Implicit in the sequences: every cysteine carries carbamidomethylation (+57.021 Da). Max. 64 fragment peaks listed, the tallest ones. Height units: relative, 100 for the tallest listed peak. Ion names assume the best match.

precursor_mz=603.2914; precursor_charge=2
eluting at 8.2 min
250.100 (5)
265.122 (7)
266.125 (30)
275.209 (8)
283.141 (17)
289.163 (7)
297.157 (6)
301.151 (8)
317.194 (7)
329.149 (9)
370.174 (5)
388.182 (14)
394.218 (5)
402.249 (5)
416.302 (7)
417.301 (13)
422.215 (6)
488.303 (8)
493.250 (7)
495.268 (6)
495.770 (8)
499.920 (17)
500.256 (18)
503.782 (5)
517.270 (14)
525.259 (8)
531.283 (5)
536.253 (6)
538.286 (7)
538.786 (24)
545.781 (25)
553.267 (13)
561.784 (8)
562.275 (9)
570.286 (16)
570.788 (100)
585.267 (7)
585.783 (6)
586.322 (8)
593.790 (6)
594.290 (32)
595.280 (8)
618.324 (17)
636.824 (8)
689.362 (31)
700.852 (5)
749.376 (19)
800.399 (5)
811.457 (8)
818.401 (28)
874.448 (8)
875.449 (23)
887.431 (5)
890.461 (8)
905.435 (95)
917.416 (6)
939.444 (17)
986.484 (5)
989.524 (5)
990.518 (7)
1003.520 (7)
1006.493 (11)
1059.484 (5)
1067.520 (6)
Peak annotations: 402.249 -> y3+ +NIR; 531.283 -> y4+ +E; 618.324 -> y5+ +S; 689.362 -> y6+ +A; 818.401 -> y7+ +E; 905.435 -> y8+ +S; 517.270 -> y9++ +K; 545.781 -> y10++ +G; 301.151 -> b3+ +DGK; 388.182 -> b4+ +S; 800.399 -> y7-H2O+; 887.431 -> y8-H2O+; 283.141 -> b3-H2O+; 370.174 -> b4-H2O+; 329.149 -> b7-H2O++; 594.290 -> precursor-H2O++
ID: DGKSEASENIR (secure)
Explained intensity: 37%; Backbone bonds with an ion: 8 of 10; Protein's organism: Myxococcus xanthus

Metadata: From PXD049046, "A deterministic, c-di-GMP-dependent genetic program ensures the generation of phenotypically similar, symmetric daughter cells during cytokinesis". The biological material was derived from Myxococcus xanthus. Sample conditions: material: cells; treatment: biotin 100 µM and cephalexin 35 µg/ml; time: 4 h; medium: 1% CTT liquid medium; extract: streptavidin enrichment of biotinylated proteins, on-bead tryptic digest. Protein cleavage by trypsin. The mass spectrometer used was Orbitrap Exploris 480, with HCD as the fragmentation method.